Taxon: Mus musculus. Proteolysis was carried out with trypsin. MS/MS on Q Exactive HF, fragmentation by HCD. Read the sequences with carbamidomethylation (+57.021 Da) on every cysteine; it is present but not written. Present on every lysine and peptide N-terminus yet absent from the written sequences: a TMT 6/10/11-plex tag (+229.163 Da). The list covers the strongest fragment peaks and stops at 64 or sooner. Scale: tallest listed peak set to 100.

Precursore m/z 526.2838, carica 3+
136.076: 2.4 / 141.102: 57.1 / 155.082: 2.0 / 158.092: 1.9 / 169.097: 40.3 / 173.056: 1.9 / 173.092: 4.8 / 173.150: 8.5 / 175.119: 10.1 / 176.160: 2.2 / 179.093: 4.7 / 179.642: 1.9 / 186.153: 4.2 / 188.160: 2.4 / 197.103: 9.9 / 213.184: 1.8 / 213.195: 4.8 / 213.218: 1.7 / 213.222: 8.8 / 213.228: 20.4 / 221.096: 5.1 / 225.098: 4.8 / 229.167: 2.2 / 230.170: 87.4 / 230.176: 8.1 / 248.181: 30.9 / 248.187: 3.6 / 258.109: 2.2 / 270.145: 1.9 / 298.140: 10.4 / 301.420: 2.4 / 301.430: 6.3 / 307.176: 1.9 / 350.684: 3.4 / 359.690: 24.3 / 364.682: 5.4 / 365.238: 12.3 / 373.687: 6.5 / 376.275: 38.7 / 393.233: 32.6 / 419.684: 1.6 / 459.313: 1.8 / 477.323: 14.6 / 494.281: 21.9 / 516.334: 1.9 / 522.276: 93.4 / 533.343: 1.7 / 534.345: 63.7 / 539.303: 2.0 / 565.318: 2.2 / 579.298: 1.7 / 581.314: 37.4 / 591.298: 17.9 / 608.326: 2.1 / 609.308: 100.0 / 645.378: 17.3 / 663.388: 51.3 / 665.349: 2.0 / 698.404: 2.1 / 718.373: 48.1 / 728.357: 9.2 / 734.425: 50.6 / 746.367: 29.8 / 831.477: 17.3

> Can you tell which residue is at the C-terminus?
K (lysine).

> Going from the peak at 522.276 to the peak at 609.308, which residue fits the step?
The spacing comes out at 87.032. That corresponds to serine (S), residue mass 87.032.

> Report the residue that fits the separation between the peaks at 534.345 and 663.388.
The distance between the peaks is 129.043, which fits the residue mass of glutamate (E), 129.043.

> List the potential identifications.
YESHPAEGTK [firm, 99%]

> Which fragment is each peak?
* 376.28 = y1+
* 477.32 = y2+
* 534.35 = y3+
* 663.39 = y4+
* 734.43 = y5+
* 831.48 = y6+
* 393.23 = b1+
* 522.28 = b2+
* 609.31 = b3+
* 746.37 = b4+
* 373.69 = b4++
* 459.31 = y2-H2O+
* 516.33 = y3-H2O+
* 645.38 = y4-H2O+
* 591.30 = b3-H2O+
* 728.36 = b4-H2O+
* 364.68 = b4-H2O++
* 365.24 = a1+
* 494.28 = a2+
* 581.31 = a3+
* 718.37 = a4+
* 141.10 = internal PA-CO
* 169.10 = internal PA
* 197.10 = internal SH-CO
* 225.10 = internal SH
* 258.11 = internal AEG
* 298.14 = internal PAE
* 136.08 = immonium Y
* 230.17 = tag ion

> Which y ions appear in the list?
y1, y2, y3, y4, y5 and y6.

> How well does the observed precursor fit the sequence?
The expected m/z is 526.2839, making the error -0.2 ppm.

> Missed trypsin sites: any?
Zero missed sites.

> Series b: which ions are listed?
b1, b2, b3 and b4.